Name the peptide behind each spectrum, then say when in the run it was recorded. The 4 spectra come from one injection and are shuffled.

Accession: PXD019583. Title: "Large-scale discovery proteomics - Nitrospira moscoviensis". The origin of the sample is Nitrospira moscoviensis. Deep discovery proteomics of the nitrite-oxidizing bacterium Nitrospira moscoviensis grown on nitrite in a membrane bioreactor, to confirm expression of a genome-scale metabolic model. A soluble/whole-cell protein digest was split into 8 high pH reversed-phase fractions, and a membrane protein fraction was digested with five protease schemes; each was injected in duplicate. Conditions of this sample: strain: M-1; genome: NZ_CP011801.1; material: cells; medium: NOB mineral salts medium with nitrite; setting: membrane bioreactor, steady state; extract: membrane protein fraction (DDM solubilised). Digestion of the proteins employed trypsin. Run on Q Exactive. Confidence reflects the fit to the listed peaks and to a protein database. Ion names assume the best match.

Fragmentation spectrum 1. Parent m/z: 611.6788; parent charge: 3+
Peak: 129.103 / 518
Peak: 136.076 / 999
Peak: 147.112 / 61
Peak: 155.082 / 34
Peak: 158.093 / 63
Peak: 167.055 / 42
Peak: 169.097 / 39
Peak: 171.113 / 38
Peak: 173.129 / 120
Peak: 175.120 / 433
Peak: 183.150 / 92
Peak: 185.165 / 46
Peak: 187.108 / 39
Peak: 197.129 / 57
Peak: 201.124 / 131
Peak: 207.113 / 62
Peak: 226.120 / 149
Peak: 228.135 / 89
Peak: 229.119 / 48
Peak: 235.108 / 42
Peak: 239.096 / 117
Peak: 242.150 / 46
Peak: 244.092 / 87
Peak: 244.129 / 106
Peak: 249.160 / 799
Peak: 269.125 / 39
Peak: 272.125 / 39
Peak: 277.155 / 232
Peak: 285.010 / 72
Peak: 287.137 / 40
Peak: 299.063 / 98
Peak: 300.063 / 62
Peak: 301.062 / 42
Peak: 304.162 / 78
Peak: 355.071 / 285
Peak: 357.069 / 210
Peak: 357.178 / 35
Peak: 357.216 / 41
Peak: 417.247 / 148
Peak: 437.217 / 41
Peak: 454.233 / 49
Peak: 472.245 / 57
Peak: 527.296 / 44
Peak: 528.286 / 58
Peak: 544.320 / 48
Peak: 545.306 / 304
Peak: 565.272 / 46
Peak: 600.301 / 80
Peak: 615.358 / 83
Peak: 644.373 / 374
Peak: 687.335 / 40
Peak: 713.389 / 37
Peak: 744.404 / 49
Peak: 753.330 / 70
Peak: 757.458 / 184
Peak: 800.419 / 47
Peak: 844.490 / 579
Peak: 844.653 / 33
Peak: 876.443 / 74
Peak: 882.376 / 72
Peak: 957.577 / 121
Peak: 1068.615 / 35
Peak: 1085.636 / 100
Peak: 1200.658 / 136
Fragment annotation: 136.076 -> imm Y; 158.093 -> y1-NH3; 173.129 -> internal-IS-CO; 175.120 -> y1; 201.124 -> internal-IS; 228.135 -> internal-VQ; 229.119 -> internal-LD; 242.150 -> internal-QI; 244.092 -> internal-DQ; 244.129 -> internal-DK; 249.160 -> a2; 277.155 -> b2; 287.137 -> y2-NH3; 304.162 -> y2; 357.178 -> internal-DQI; 357.216 -> internal-LDK; 417.247 -> y3; 472.245 -> internal-LDKD; 527.296 -> y4-H2O; 545.306 -> y4; 615.358 -> b5-H2O; 644.373 -> y5; 713.389 -> y12-H2O 2+; 757.458 -> y6; 844.490 -> y7; 876.443 -> b7; 957.577 -> y8; 1068.615 -> y9-NH3; 1085.636 -> y9; 1200.658 -> y10
Putative peptide: LYLDKDQISLVQLER (99%)
RT: 29.3 min

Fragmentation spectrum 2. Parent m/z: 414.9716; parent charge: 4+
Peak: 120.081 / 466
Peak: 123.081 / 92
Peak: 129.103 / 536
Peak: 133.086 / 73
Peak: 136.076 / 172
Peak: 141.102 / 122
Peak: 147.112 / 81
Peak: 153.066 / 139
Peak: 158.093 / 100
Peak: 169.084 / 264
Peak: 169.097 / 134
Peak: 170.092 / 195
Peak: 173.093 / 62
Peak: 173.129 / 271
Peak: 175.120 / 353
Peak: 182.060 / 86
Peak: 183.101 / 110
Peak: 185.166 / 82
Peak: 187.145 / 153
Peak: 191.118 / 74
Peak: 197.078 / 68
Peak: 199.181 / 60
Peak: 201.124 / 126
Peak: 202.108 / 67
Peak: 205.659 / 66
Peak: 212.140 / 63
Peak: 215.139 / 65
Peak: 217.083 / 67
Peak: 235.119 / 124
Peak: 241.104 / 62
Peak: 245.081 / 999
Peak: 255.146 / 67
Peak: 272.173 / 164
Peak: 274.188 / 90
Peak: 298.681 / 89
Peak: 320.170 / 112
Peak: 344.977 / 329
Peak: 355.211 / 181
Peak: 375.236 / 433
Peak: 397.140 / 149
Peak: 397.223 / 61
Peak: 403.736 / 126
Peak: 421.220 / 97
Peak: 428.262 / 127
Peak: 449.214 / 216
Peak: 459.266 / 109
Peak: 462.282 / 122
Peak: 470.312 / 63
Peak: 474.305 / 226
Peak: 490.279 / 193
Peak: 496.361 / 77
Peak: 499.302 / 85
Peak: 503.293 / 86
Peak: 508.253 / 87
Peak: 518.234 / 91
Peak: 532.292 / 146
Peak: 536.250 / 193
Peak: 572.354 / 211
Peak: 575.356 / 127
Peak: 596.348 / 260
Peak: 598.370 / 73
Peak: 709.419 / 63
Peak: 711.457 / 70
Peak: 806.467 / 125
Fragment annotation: 120.081 -> imm F; 136.076 -> imm Y; 158.093 -> y1-NH3; 175.120 -> y1; 320.170 -> b2; 355.211 -> y6 2+; 403.736 -> y7 2+; 421.220 -> a3; 449.214 -> b3; 459.266 -> y4; 508.253 -> a4; 518.234 -> b4-H2O; 536.250 -> b4; 572.354 -> y5; 709.419 -> y6; 806.467 -> y7
Putative peptide: RYESPAFPHLNLGR (99%)
RT: 22.5 min

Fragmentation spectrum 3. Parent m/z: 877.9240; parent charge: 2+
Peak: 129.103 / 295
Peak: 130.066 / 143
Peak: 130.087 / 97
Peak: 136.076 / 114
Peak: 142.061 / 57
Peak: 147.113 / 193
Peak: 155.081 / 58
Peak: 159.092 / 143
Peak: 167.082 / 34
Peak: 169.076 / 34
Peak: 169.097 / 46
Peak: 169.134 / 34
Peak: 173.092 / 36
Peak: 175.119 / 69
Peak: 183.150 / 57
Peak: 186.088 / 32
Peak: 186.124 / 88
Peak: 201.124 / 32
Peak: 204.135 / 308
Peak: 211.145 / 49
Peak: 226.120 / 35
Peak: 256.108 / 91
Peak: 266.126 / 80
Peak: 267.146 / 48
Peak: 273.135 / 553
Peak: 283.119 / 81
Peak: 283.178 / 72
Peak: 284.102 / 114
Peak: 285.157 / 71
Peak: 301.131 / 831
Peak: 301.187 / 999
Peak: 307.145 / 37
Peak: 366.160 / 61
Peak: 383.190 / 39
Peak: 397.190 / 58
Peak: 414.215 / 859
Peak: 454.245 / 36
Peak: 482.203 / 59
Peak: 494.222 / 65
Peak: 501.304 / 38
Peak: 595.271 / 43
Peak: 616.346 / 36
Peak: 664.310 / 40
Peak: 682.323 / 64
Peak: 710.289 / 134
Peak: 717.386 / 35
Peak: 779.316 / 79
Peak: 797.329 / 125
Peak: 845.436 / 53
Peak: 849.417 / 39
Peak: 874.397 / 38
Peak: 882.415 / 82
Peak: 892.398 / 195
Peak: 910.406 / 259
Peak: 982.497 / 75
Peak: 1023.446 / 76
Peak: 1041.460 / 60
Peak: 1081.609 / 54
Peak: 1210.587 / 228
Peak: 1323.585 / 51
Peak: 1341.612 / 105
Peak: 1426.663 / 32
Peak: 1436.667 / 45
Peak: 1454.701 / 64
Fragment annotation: 129.103 -> y1-H2O; 130.087 -> y1-NH3; 147.113 -> y1; 155.081 -> internal-PG; 159.092 -> imm W; 183.150 -> internal-LP-CO; 186.124 -> y2-H2O; 201.124 -> internal-SL; 204.135 -> y2; 211.145 -> internal-LP; 266.126 -> internal-HQ; 273.135 -> a2; 283.119 -> b2-H2O; 283.178 -> y3-H2O; 284.102 -> b2-NH3; 301.131 -> b2; 301.187 -> y3; 366.160 -> internal-PMH; 397.190 -> b3-NH3; 414.215 -> b3; 482.203 -> internal-HQTD; 494.222 -> internal-PMHQ; 501.304 -> y5; 710.289 -> internal-PMHQTD; 717.386 -> y7; 845.436 -> y8; 882.415 -> a7; 892.398 -> b7-H2O; 910.406 -> b7; 982.497 -> y9; 1210.587 -> y11; 1454.701 -> y13
Putative peptide: NWLMPMHQTDSLPGK (99%)
RT: 25.2 min

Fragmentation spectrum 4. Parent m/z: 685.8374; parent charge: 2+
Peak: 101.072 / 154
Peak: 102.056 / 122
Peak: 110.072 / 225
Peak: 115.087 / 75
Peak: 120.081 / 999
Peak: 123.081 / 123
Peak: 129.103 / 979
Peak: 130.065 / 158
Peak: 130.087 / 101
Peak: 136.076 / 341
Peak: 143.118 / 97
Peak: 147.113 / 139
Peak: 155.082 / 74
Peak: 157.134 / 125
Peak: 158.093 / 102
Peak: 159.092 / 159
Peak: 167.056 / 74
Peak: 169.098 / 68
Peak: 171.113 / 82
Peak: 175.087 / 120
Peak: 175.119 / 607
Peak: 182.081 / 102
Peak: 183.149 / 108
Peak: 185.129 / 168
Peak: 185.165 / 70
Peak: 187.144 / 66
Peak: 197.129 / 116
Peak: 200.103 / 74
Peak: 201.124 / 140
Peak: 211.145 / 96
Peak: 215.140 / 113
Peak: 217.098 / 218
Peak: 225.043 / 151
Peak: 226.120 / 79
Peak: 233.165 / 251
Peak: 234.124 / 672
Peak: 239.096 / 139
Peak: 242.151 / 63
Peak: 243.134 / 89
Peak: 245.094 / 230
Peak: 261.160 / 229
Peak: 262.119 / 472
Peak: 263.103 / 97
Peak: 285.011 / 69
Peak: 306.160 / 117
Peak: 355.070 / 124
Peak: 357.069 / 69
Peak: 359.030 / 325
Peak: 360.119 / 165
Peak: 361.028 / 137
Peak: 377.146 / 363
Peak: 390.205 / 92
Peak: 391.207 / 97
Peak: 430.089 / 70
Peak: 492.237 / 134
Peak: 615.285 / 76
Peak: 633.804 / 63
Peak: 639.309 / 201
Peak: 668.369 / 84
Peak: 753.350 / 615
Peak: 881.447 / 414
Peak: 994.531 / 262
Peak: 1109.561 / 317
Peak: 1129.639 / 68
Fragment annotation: 120.081 -> imm F; 158.093 -> y1-NH3; 159.092 -> imm W; 175.119 -> y1; 234.124 -> a2; 245.094 -> b2-NH3; 262.119 -> b2; 263.103 -> internal-FD; 306.160 -> y2; 360.119 -> b3-NH3; 377.146 -> b3; 492.237 -> y3; 639.309 -> y4; 753.350 -> y5; 881.447 -> y6; 994.531 -> y7; 1109.561 -> y8
Putative peptide: NFDLKNFWMR (99%)
RT: 32.1 min